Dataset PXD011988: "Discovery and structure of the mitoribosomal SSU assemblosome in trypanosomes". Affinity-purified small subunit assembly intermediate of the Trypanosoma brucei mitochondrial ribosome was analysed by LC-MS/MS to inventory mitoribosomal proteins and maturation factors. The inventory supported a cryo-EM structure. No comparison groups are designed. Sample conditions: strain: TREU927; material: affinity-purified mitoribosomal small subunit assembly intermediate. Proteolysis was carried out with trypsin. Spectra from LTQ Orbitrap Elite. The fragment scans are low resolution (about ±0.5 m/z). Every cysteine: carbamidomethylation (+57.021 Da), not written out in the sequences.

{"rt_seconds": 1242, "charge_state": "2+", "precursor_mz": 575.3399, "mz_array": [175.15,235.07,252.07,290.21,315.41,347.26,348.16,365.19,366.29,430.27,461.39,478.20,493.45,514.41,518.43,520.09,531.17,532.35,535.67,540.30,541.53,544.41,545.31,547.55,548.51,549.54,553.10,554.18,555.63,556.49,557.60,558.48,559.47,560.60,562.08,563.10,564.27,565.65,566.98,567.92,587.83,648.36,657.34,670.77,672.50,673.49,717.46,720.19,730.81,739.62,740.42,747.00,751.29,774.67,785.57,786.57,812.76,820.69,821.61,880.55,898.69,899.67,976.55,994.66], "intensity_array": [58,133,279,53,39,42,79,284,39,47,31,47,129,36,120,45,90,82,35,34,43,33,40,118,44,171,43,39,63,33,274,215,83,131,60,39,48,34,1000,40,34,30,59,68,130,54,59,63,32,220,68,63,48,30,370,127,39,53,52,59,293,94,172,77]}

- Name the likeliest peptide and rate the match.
  NHIIIEAIAR [99%]

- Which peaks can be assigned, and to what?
  175.15 is y1, 235.07 is b2-NH3, 252.07 is b2, 347.26 is b3-H2O, 348.16 is b3-NH3, 365.19 is b3, 366.29 is b3+i, 430.27 is y4, 461.39 is b4-NH3, 478.20 is b4, 518.43 is y9²⁺, 541.53 is y5-H2O, 672.50 is y6, 673.49 is y6+i, 785.57 is y7, 786.57 is y7+i, 880.55 is y8-H2O, 898.69 is y8, 899.67 is y8+i

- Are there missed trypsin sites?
  It has none.

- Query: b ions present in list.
  b2, b3 and b4.

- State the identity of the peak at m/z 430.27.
  m/z 430.27 corresponds to y4, i.e. the last 4 residues (AIAR), charge 1+.